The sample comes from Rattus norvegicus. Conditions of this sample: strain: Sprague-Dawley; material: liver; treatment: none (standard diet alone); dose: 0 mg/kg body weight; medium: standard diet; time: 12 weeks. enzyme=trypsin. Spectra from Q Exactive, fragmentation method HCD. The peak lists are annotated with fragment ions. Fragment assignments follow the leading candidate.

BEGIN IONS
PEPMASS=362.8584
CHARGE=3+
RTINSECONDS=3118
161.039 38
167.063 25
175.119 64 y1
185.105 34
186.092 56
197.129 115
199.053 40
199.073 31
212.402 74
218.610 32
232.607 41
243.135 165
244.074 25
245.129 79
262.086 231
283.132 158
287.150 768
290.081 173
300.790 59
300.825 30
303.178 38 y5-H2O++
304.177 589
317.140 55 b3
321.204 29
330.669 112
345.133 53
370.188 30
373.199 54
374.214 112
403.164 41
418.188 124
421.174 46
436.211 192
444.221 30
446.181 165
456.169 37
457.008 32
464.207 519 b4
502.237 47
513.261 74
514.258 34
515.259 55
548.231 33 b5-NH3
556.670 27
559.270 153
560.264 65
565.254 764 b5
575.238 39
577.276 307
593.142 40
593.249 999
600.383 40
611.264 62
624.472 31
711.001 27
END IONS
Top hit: TTNFTSFIR [35%]